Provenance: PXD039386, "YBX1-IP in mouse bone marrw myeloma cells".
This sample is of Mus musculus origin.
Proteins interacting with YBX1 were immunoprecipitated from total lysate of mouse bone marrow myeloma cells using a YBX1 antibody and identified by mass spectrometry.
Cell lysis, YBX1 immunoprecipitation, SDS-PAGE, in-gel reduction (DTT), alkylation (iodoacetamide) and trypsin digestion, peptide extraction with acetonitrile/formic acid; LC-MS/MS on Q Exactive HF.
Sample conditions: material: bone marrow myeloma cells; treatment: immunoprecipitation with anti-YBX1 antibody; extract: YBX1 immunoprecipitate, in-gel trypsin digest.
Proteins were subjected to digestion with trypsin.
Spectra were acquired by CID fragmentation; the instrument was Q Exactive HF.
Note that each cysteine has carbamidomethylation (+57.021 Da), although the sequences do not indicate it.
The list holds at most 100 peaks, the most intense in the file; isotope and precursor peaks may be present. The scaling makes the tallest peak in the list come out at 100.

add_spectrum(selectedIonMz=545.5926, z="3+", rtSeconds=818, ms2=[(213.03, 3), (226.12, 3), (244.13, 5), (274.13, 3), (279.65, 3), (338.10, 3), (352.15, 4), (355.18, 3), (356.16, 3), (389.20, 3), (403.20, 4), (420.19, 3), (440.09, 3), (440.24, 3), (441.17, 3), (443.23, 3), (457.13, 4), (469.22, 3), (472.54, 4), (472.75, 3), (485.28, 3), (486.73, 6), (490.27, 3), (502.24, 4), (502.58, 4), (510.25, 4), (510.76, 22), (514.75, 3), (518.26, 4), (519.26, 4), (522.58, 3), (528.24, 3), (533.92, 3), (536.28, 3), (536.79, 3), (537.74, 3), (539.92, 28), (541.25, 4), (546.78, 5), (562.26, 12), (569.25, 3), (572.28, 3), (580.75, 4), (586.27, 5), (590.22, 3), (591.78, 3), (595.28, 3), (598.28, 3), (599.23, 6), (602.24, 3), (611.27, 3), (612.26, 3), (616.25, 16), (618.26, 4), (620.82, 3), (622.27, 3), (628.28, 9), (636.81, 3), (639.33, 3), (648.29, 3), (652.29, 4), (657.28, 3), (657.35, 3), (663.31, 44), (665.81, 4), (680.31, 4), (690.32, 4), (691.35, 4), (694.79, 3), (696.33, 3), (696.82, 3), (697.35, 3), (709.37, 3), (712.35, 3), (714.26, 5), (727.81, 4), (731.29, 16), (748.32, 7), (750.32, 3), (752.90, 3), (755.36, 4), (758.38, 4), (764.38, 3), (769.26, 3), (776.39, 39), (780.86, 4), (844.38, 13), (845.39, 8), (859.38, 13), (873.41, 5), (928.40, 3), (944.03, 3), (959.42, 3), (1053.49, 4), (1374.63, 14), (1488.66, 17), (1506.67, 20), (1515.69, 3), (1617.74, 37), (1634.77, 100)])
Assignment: KENEDDKLTDWNK
Confidence: 0.98
Close rivals: none close
Mods: none
Formula: C69H107N19O27
Calculated monoisotopic mass: 1633.7584 Da
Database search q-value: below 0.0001
Taxon: Mus musculus
Assignments: {"562.26": "y(4)", "663.31": "y(5)", "776.39": "y(6)", "1506.67": "y(12)", "616.25": "b(5)", "731.29": "b(6)", "859.38": "b(7)", "486.73": "b(8)++", "1374.63": "b(11)", "1488.66": "b(12)", "244.13": "y(2)-NH3", "758.38": "y(6)-H2O", "680.31": "y(11)-H2O++", "599.23": "b(5)-NH3", "714.26": "b(6)-NH3", "586.27": "b(10)-NH3++", "539.92": "precursor-NH3+++", "1634.77": "precursor"}